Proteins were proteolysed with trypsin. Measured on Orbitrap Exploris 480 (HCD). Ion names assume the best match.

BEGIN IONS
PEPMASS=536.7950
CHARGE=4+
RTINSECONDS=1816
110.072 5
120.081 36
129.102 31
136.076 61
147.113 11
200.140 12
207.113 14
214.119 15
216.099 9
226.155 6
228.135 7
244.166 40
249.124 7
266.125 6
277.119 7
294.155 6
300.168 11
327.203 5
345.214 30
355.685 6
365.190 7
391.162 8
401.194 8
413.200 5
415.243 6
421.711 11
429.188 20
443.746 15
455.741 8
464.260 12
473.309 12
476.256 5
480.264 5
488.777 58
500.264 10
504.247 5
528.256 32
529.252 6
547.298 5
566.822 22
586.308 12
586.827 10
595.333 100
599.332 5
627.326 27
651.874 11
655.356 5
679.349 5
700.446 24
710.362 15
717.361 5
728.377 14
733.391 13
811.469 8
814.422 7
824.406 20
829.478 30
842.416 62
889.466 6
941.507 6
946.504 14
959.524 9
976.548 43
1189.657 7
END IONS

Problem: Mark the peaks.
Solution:
  147.11 y_1
  244.17 y_2
  345.21 y_3
  473.31 y_4
  829.48 y_7
  415.24 y_7++
  976.55 y_8
  488.78 y_8++
  566.82 y_10++
  1189.66 y_11
  595.33 y_11++
  651.87 y_12++
  429.19 b_4
  528.26 b_5
  627.33 b_6
  728.38 b_7
  842.42 b_8
  421.71 b_8++
  129.10 y_1-H2O
  226.16 y_2-H2O
  327.20 y_3-H2O
  811.47 y_7-H2O
  959.52 y_8-NH3
  480.26 y_8-NH3++
  710.36 b_7-H2O
  355.69 b_7-H2O++
  824.41 b_8-H2O
  413.20 b_8-NH3++
  207.11 a_2
  401.19 a_4
  500.26 a_5
  599.33 a_6
  814.42 a_8
  200.14 internal NI-CO
  214.12 internal GGV
  216.10 internal TN
  228.14 internal NI
  249.12 internal FE-CO
  266.13 internal AGH
  277.12 internal FE
  294.16 internal GHV
  365.19 internal AGHV
  391.16 internal FEN
  504.25 internal FENL
  110.07 immonium H
  120.08 immonium F
  136.08 immonium Y

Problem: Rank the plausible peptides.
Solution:
- YAGHVVTNIGGVFENLKTPK: 0.99

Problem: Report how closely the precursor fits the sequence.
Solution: Taking 536.7929 as the calculated m/z, the error equals +3.9 ppm.

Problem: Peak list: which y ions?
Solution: y1, y2, y3, y4, y7, y8, y10, y11 and y12.